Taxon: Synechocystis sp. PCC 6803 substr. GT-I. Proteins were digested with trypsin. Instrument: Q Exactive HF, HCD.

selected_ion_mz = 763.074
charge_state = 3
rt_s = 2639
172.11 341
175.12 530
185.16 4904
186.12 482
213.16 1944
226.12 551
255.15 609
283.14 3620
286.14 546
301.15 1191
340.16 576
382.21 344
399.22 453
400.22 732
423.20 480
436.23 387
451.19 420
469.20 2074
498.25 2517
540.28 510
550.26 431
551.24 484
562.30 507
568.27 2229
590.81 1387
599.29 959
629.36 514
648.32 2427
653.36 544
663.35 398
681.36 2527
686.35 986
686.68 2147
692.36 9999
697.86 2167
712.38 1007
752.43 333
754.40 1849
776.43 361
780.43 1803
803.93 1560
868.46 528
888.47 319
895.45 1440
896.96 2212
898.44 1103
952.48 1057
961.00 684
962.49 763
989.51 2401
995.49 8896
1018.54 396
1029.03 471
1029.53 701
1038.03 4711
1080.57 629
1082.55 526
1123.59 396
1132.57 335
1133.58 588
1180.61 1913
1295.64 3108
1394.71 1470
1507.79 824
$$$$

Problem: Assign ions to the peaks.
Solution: y1 +R 175.12; y3 +FN 436.23; y4 +Y 599.29; y5 +I 712.38; y7 +GE 898.44; y8 +P 995.49; y8²⁺ 498.25; y9 +K 1123.59; y9²⁺ 562.30; y10 +G 1180.61; y10²⁺ 590.81; y11 +N[Deamidated] 1295.64; y11²⁺ 648.32; y12 +V 1394.71; y12²⁺ 697.86; y13 +I 1507.79; y13²⁺ 754.40; y14²⁺ +V 803.93; y15²⁺ +E 868.46; y16²⁺ +G 896.96; y17²⁺ +Q 961.00; y18²⁺ +G 989.51; y19²⁺ +P 1038.03; y19³⁺ 692.36; b2 +LV 213.16; b7 681.36; b8 +V 780.43; y17-NH3²⁺ 952.48; y19-H2O²⁺ 1029.03; y19-NH3²⁺ 1029.53; b7-H2O 663.35; a2 185.16; a7 653.36; a8 752.43; int(GK) 186.12; int(PGQ) 283.14; int(GEV) 286.14; int(N[Deamidated]GK) 301.15; int(PGQG) 340.16; int(VPGQ) 382.21; int(GEVI) 399.22; int(VN[Deamidated]GK) 400.22; int(PGQGE) 469.20; int(PGQGEV) 568.27

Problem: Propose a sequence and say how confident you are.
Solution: LVPGQGEVIVN[Deamidated]GKPGEIYFNR (99%)